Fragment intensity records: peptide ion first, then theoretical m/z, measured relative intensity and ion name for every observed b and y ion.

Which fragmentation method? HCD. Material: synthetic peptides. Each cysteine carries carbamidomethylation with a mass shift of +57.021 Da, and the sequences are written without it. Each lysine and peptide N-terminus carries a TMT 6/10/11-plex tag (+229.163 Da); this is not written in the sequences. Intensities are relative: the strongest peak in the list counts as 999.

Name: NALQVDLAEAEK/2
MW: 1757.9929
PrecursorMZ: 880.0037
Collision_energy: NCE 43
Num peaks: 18
344.213 889 b1
376.276 460 y1
415.250 999 b2
505.318 180 y2
528.334 569 b3
576.355 260 y3
656.393 490 b4
705.398 110 y4
755.461 90 b5
776.435 120 y5
870.488 390 b6
889.519 120 y6
983.572 70 b7
1004.546 70 y7
1054.609 50 b8
1103.615 40 y8
1183.652 40 b9
1231.673 20 y9

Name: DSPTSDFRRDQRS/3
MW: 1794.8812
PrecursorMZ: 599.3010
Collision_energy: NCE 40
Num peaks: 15
262.151 60 y2
345.197 420 b1
390.210 999 y3
409.223 470 y6^2+
432.229 440 b2
482.757 380 y7^2+
505.237 150 y4
568.283 110 b8^2+
630.330 130 b4
646.333 120 b9^2+
682.837 80 y11^2+
703.847 100 b10^2+
726.353 50 y12^2+
767.876 70 b11^2+
832.389 949 b6

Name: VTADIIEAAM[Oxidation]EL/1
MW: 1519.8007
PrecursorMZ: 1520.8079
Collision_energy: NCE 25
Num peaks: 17
329.239 130 b1
408.180 20 y3
430.286 90 b2
501.323 100 b3
550.254 20 y5
616.350 699 b4
679.297 30 y6
729.434 579 b5
792.381 20 y7
842.518 839 b6
905.465 10 y8
971.561 999 b7
1042.598 909 b8
1113.635 929 b9
1192.577 20 y11
1260.671 270 b10
1389.713 420 b11

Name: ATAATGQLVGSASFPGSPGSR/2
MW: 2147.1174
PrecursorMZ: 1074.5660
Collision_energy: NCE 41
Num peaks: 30
175.119 380 y1
262.151 50 y2
301.207 809 b1
319.172 40 y3
402.255 869 b2
416.225 619 y4
473.292 999 b3
503.257 120 y5
544.329 709 b4
560.279 70 y6
645.377 340 b5
657.331 519 y7
702.398 220 b6
804.400 120 y8
830.457 639 b7
891.432 120 y9
943.541 250 b8
962.469 90 y10
1042.609 100 b9
1049.501 50 y11
1099.631 40 b10
1106.522 220 y12
1186.663 30 b11
1205.591 130 y13
1318.675 80 y14
1344.732 20 b13
1446.734 20 y15
1503.755 50 y16
1604.803 50 y17
1675.840 30 y18

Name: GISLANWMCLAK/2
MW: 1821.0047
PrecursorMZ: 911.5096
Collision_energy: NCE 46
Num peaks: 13
287.192 869 b1
376.276 460 y1
400.276 609 b2
447.313 270 y2
487.308 999 b3
560.397 80 y3
600.392 569 b4
671.429 450 b5
720.428 140 y4
785.472 549 b6
851.468 100 y5
971.551 120 b7
1102.592 40 b8

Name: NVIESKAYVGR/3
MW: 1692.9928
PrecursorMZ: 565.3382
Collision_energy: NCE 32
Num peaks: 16
175.119 726 y1
232.140 91 y2
331.209 61 y3
344.213 515 b1
443.282 545 b2
494.272 121 y4
505.303 757 y7^2+
556.366 363 b3
569.825 151 y8^2+
600.871 787 b7^2+
626.367 454 y9^2+
675.901 424 y10^2+
682.403 818 b8^2+
685.408 515 b4
731.937 363 b9^2+
760.448 999 b10^2+